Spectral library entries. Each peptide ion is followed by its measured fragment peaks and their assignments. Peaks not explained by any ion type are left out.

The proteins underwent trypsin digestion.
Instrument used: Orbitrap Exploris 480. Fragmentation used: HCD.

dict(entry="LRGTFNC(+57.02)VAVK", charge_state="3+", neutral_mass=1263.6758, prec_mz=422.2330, ions=[(112.087, 6, "Imm-R-17"), (120.081, 100, "Imm-F"), (129.102, 57, "y1-18"), (130.086, 46, "y1-17"), (133.043, 26, "Imm-C(cam)"), (147.113, 90, "y1"), (159.113, 5, "y3(2+)"), (228.171, 7, "y2-18"), (246.182, 32, "y2"), (253.166, 13, "b2-17"), (270.193, 7, "b2"), (317.218, 63, "y3"), (331.144, 18, "int(C(+57.02)VA)"), (345.190, 8, "b6(2+)"), (374.148, 6, "int(NC(+57.02)V)"), (400.266, 15, "a4"), (410.251, 6, "b4-18"), (416.287, 22, "y4"), (425.205, 5, "b7(2+)"), (428.262, 42, "b4"), (445.187, 4, "int(NC(+57.02)VA)"), (547.335, 26, "a5"), (575.330, 43, "b5"), (576.321, 30, "y5"), (661.378, 6, "a6"), (673.333, 9, "y6-17"), (689.372, 35, "b6"), (690.366, 21, "y6"), (821.407, 6, "a7"), (832.377, 5, "b7-17"), (849.404, 6, "b7"), (1002.484, 4, "b9-17")])
Certainty: 99%

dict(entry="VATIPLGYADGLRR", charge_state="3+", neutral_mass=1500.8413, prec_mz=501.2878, ions=[(112.087, 2, "Imm-R-17"), (136.075, 2, "Imm-Y"), (143.118, 16, "a2"), (158.092, 2, "y1-17"), (171.113, 17, "b2"), (173.092, 2, "int(AT)"), (175.119, 16, "y1"), (183.149, 12, "int(IP-28)"), (187.144, 15, "int(TI-28)"), (197.128, 3, "int(TI-18)"), (211.144, 5, "int(IP)"), (215.139, 4, "int(TI)"), (244.094, 4, "int(ADG)"), (251.167, 5, "y4(2+)"), (254.150, 15, "b3-18"), (268.166, 6, "int(PLG)"), (272.161, 12, "b3"), (367.233, 3, "b4-18"), (425.728, 1, "y7(2+)"), (431.229, 2, "int(PLGY)"), (454.240, 10, "y8(2+)"), (484.299, 2, "y4-17"), (510.782, 7, "y9(2+)"), (550.303, 7, "y10-18(2+)"), (550.797, 9, "y10-17(2+)"), (559.309, 100, "y10(2+)"), (599.326, 1, "y5-17"), (615.850, 6, "y11(2+)"), (617.292, 7, "int(PLGYAD)"), (666.374, 19, "y12(2+)"), (669.382, 1, "y6-18"), (670.365, 2, "y6-17"), (687.390, 1, "y6"), (692.889, 3, "y13-18(2+)"), (701.893, 10, "y13(2+)"), (889.464, 3, "y8-18"), (890.448, 6, "y8-17"), (907.474, 3, "y8"), (1002.545, 1, "y9-18"), (1003.531, 4, "y9-17"), (1020.558, 1, "y9"), (1099.599, 3, "y10-18"), (1100.584, 3, "y10-17")])
Certainty: 99%